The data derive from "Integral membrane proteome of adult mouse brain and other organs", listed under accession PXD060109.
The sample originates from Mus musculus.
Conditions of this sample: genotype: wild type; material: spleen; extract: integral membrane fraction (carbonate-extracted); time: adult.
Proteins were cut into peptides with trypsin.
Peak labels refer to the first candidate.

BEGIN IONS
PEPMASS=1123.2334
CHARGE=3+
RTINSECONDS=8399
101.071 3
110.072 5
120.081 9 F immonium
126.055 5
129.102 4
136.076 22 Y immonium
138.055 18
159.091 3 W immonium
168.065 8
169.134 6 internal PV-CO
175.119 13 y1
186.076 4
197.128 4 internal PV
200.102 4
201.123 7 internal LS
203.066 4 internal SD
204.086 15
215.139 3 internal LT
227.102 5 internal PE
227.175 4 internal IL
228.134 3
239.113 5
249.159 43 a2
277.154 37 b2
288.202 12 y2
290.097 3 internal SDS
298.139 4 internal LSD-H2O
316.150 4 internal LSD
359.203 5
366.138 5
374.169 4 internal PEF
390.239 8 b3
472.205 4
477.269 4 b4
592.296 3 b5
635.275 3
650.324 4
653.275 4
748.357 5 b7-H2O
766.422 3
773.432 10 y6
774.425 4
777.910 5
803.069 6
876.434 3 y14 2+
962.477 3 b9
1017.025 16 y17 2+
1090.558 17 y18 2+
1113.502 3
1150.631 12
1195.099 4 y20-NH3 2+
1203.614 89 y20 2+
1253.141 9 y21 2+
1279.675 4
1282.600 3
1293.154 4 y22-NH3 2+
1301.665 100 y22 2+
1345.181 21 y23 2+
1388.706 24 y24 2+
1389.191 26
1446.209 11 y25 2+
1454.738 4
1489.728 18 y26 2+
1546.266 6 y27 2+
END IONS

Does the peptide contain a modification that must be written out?
No, nothing to report.

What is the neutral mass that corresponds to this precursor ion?
First m/z − 1.00728, then × 3: 3366.678 Da.

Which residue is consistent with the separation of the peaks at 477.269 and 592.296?
They sit 115.027 apart, and that matches aspartate (D) (residue mass 115.027).

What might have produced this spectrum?
1. YILSDSSPVPEFPLAYLTSENRDVWAELR	very high, 99%

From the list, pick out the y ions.
y1, y2, y6, y14, y17, y18, y20, y21, y22, y23, y24, y25, y26 and y27.

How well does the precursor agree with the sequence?
m/z (calc) = 1123.2330; error = +0.3 ppm.

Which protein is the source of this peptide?
Carnitine O-palmitoyltransferase 2, mitochondrial (Cpt2, P52825), residues 275 to 303.

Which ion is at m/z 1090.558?
m/z 1090.558, ion y18 2+, the last 18 residues (FPLAYLTSENRDVWAELR), charge 2+.